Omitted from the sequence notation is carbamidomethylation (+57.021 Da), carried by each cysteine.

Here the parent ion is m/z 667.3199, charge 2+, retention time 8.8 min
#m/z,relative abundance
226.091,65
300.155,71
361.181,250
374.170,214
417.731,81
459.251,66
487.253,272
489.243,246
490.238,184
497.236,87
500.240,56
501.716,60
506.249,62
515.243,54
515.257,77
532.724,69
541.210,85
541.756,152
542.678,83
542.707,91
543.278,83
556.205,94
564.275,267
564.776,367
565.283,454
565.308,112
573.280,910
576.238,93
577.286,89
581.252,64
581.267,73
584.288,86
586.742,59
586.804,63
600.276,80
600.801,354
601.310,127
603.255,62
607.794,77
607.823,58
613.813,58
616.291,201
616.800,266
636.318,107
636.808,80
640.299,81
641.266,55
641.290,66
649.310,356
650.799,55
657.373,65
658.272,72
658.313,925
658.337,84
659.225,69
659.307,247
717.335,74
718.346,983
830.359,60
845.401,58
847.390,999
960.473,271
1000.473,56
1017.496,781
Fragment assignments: y3 at 361.181; y4 at 489.243; y6 at 718.346; y7 at 847.390; y8 at 960.473; y9 at 1017.496; y10(2+) at 573.280; y11(2+) at 616.800; b4 at 374.170; b5 at 487.253; b6 at 616.291; b7 at 717.335; b8 at 845.401; b10(2+) at 565.283; b11(2+) at 600.801; y5-NH3 at 600.276; y7-NH3 at 830.359; y9-NH3 at 1000.473; y9-H2O(2+) at 500.240; y10-H2O(2+) at 564.275; y10-NH3(2+) at 564.776; y11-H2O(2+) at 607.794; precursor-H2O(2+) at 658.313; internal-GLE at 300.155
Proposed sequence: TSQGLETQQRAD [0.99]
Elemental formula: C52H88N18O23
Precursor mass error: -1.3 ppm
Backbone bonds with an ion: 11 of 11
Peptide ends: one end was not made by the enzyme

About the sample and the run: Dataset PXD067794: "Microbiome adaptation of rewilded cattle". The sample analysed here came from Bos taurus. The study examines the gut microbiome of a herd of rewilded cattle foraging on forest plants, grasses and seaweeds, using metagenomics, metaproteomics and plant DNA sequencing. Faecal samples from one collection period were analysed by metaproteomics to see which forages are digested and how microbial functions look. The sample: material: feces; setting: rewilded free-ranging herd, forest and coastal foraging; extract: microbial cell protein, in-gel tryptic digest. Proteins were subjected to digestion with trypsin. Data were collected on timsTOF Pro.